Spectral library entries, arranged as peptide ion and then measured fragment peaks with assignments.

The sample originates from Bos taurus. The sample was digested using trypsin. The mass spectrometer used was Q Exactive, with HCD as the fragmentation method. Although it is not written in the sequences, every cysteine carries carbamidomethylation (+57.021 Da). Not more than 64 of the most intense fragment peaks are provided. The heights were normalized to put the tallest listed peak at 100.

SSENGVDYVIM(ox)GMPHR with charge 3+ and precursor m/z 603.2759
<peaks>
143.118: 45
147.077: 34 <a(2)>
147.113: 30
157.060: 16 <b(2)-H2O>
171.113: 39
173.092: 18
175.071: 35 <b(2)>
175.119: 51 <y(1)>
183.113: 14
199.072: 15
199.181: 24
201.088: 29
201.123: 57
216.099: 21
219.149: 14
226.082: 13
227.175: 25
229.117: 33
233.165: 19
242.151: 31
247.143: 14
249.124: 14
261.160: 16
272.126: 13 <internal-GVD>
276.158: 14
277.118: 20
279.097: 13
286.103: 23 <b(3)-H2O>
288.204: 18
303.994: 34
337.151: 13
372.667: 16 <y(6)++>
378.165: 13 <internal-VDY>
409.231: 100 <y(3)>
429.209: 29 <y(7)++>
516.315: 14
585.286: 29
587.350: 21
597.294: 92 <y(5)>
617.789: 16 <y(10)++>
650.316: 14
651.322: 16
667.325: 16 <y(11)++>
680.336: 45
700.430: 21
702.378: 47
734.317: 40
744.329: 75 <y(6)>
763.402: 26
780.417: 13
793.414: 37 <y(7)-CH4SO>
831.432: 30
834.435: 21
835.448: 40
857.415: 72 <y(7)>
892.479: 14 <y(8)-CH4SO>
946.500: 16
956.482: 20 <y(8)>
957.498: 14
964.481: 25
978.489: 58
980.458: 35
1035.512: 19
1234.574: 25 <y(10)>
</peaks>
Confidence: very high

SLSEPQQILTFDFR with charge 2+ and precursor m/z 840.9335
<peaks>
141.102: 14
143.118: 25
147.113: 37
157.133: 15
159.092: 16
169.097: 16
171.112: 17
173.128: 69 <a(2)>
175.118: 14 <y(1)>
183.148: 14
185.128: 14
185.165: 18
201.123: 63 <b(2)>
207.112: 43
215.138: 16
217.082: 14
226.118: 47
235.107: 59
242.150: 31
244.165: 18
270.145: 26 <b(3)-H2O>
303.976: 44
306.145: 14
322.188: 57 <y(2)>
333.192: 23
341.218: 29
354.175: 33 <internal-PQQ>
399.187: 16 <b(4)-H2O>
469.314: 14
583.340: 17
624.308: 14
632.837: 63 <y(10)++>
685.330: 30 <y(5)>
723.338: 18
724.339: 26
773.365: 13
797.452: 68
798.421: 44 <y(6)>
799.406: 25
814.441: 15
884.463: 20
910.534: 25
911.498: 37 <y(7)>
923.444: 25
924.447: 52
935.460: 14
935.987: 16
996.168: 17
996.498: 23
1036.519: 19
1037.534: 23
1038.538: 42
1123.635: 15
1165.673: 23
1167.620: 15 <y(9)>
1201.599: 25
1264.669: 100 <y(10)>
1266.654: 20
1287.612: 15
1288.633: 30
1375.682: 33
1445.687: 14
1446.698: 26
1447.724: 14
</peaks>
Confidence: very high